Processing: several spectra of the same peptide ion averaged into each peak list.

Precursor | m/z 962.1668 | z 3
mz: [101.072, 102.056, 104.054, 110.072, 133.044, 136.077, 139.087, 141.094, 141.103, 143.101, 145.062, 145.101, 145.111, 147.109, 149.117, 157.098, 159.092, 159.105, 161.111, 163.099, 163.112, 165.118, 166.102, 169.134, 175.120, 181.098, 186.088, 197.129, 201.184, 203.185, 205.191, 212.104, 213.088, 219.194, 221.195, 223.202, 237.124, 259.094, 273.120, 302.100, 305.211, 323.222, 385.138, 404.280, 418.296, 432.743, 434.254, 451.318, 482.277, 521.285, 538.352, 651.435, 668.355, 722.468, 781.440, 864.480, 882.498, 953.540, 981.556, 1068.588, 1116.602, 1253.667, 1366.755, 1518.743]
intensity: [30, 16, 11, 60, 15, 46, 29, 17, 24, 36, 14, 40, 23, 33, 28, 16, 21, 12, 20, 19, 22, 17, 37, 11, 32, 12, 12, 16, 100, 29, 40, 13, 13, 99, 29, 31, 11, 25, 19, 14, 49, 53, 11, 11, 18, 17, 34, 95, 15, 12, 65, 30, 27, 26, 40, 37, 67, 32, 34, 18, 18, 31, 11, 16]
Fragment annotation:
y1	451.32
y2	538.35
y3	651.44
y4	722.47
y6	953.54
y7	1116.60
y11	1518.74
b1	434.25
b2	521.29
b3	668.36
b4	781.44
b6	981.56
b7	1068.59
b9	1253.67
b10	1366.76
b5-H2O	864.48
internal SGQ	273.12
internal N(+0.98)GE	302.10
imm. Q	101.07
imm. E	102.06
imm. C(cam)	133.04
imm. Y	136.08
cleaved tag	305.21
Interpretation: (+304.21)-ESFLTVSGQLN(+0.98)GETYAC(+57.02)ALSK(+304.21) - 0.98
Mods: an iTRAQ 8-plex tag on the N-terminus, deamidation on N11, carbamidomethylation on C17 and an iTRAQ 8-plex tag on K21
Formula: C112[13C]14H202N30[15N]2O42S
Theoretical neutral mass: 2883.4785 Da
Explained intensity: 38%
Bond coverage: 14 of 20
Species: Escherichia coli
Residues the ladder does not order: T5-V6, G8-Q9, N11-T14, A16-C17

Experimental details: The sample was prepared from Escherichia coli. MS2 fragmentation method: HCD.